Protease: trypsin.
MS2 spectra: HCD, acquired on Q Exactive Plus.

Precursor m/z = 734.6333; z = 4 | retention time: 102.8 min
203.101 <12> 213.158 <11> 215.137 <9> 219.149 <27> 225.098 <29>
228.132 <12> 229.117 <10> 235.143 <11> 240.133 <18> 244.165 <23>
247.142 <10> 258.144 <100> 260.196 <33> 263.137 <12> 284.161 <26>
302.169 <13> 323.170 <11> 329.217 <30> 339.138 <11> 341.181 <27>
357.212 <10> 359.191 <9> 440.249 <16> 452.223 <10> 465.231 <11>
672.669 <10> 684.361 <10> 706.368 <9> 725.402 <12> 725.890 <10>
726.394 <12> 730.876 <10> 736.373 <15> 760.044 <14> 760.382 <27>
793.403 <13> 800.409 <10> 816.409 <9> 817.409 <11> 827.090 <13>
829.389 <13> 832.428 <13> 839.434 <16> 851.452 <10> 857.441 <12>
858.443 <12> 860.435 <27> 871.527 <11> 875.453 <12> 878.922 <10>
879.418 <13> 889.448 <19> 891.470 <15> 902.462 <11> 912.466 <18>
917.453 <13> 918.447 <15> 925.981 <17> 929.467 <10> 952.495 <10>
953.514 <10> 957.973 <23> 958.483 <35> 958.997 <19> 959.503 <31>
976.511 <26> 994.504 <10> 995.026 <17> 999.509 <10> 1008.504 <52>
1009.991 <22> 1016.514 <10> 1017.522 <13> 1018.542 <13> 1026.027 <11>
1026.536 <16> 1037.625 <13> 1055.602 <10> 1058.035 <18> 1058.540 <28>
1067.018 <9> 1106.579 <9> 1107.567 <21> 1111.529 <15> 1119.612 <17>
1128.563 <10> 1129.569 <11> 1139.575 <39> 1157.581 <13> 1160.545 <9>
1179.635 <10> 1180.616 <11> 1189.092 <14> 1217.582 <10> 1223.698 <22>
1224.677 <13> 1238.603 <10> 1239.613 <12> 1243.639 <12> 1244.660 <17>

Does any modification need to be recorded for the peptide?
Yes, modified as follows: deamidation on Q13 and oxidation on M19.

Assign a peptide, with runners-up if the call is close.
SLGVTTVYVTHDQ(+0.98)TEALTM(+15.99)GDRIAVLK (strong)

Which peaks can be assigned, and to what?
b3-H2O = 240.13; b3 = 258.14; y2 = 260.20; int. VTT-H2O = 284.16; int. VTT = 302.17; a4 = 329.22; b4 = 357.21; int. GVTT = 359.19; b5-H2O = 440.25; int. TTVY = 465.23; y18+++ = 672.67; y20+++ = 760.04; y20+++ M+1 = 760.38; y23+++ = 860.44; y8 = 871.53; y16++ = 889.45; y25+++ = 912.47; y17-CH4SO++ = 925.98; y17++ = 957.97; y17++ M+1 = 958.48; y18-H2O++ = 999.51; y18++ = 1008.50; y19++ = 1058.04; y19++ M+1 = 1058.54; y20-CH4SO++ = 1107.57; y10 = 1119.61; y20++ = 1139.58; y21++ = 1189.09; y22++ = 1239.61

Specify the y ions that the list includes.
y2, y8, y10, y16, y17, y18, y19, y20, y21, y22, y23 and y25.

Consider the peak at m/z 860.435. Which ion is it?
At m/z 860.435: y23+++, corresponding to the last 23 residues (TTVYVTHDQTEALTMGDRIAVLK), charge 3+.

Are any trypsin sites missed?
The missed-cleavage count is 1, with no cut after R22.